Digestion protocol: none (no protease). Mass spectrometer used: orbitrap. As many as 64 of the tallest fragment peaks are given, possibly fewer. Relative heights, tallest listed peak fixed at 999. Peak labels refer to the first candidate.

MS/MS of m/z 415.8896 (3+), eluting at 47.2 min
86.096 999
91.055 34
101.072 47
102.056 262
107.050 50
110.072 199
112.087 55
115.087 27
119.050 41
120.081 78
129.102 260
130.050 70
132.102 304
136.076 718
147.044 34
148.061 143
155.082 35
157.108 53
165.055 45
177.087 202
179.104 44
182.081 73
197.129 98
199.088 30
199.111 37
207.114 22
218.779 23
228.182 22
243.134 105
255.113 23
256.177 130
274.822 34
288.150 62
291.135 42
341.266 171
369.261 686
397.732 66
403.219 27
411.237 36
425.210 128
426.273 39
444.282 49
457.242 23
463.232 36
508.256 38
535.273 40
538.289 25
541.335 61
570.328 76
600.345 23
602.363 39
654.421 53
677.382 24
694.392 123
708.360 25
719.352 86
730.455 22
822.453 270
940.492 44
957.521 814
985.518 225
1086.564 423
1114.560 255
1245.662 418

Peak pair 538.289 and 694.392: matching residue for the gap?
They sit 156.103 apart, and that matches arginine (R) (residue mass 156.101).

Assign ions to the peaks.
y1 (132.102) | y5 (708.360) | y6++ (411.237) | b2 (288.150) | b3 (425.210) | b4 (538.289) | b5 (694.392) | b6 (822.453) | b7 (985.518) | b8 (1114.560) | y2-H2O (243.134) | y7-H2O (940.492) | b6-NH3++ (403.219) | a7 (957.521) | a8 (1086.564) | precursor (1245.662) | imm(L/I) (86.096) | imm(Q) (101.072) | imm(E) (102.056) | imm(H) (110.072) | imm(R-NH3) (112.087) | imm(Y) (136.076)

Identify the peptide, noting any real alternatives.
RMHLRQYEL (almost certain, 99%)